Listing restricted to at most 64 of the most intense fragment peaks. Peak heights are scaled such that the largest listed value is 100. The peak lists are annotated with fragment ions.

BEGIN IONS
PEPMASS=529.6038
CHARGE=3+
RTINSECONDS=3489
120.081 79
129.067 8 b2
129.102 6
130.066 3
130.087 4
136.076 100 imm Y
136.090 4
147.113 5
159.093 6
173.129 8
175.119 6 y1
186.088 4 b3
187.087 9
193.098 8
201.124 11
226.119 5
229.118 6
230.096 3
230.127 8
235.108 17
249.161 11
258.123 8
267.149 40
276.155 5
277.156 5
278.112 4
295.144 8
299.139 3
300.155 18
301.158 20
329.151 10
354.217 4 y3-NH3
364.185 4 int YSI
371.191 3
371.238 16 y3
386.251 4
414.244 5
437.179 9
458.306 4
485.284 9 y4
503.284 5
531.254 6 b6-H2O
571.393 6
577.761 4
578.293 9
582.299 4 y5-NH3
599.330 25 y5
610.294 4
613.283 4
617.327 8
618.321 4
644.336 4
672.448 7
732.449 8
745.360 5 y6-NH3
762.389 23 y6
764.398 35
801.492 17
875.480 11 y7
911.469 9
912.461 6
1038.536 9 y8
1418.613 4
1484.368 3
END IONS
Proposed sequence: GAGYSIYLYNNPVR
Assignment confidence: 99%
Alternatives: nothing close
Mass error: +0.4 ppm; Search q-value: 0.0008; Protein: DNA, SC012 (AO090012000708, Q2UC76); Residues: 70-83; Order taken from the database: G1-A2, Y4-I6, P12-V13

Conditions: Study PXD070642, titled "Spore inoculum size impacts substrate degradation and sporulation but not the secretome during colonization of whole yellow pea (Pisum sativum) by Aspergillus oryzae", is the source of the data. Organisms in this study: Lathyrus oleraceus and Aspergillus oryzae RIB40. The sample: material: aqueous extract of colonized pea; time: 7 days; medium: whole yellow pea (solid-state fermentation). Digestion enzyme: trypsin. The mass spectrometer was Orbitrap Exploris 480.